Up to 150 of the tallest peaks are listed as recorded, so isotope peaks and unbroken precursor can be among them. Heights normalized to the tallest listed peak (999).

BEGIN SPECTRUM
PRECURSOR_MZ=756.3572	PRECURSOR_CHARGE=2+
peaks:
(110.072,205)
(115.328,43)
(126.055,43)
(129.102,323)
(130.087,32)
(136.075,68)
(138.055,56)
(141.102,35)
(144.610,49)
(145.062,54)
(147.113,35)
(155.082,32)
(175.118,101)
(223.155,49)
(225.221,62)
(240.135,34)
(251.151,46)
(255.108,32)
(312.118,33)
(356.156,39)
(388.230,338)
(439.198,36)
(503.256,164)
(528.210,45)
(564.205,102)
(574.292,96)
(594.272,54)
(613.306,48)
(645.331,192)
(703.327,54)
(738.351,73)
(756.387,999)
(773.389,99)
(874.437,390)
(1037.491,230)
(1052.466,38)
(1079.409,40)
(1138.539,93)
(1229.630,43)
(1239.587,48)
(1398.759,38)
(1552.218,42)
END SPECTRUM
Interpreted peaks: y1 +R = 175.118, y3 +NV = 388.230, y4 +N(+0.98) = 503.256, y5 +A = 574.292, y6 +A = 645.331, y7 +Q = 773.389, y8 +T = 874.437, y9 +Y = 1037.491, y10 +T = 1138.539, y11 +T = 1239.587, b2 +GS = 145.062, b3-H2O = 255.108, b4-H2O = 356.156, imm. Y = 136.075
Best match: GSQTTYTQAAN(+0.98)NVR
Confidence in the match: 98%
Modifications: deamidation on N11; Theoretical neutral mass: 1510.7012 Da; Error: -0.9 ppm; Backbone bonds with an ion: 11 of 13; Residues the ladder does not order: G1-S2, N12-V13

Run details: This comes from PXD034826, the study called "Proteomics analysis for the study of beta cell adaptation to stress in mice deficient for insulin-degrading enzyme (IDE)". The material is from Mus musculus. Experimental condition: strain: NOD; material: pancreatic islets. Proteolysis: trypsin. The experiment used timsTOF as its mass spectrometer. Fragments with a clear isotope pattern were recalculated as singly charged ions.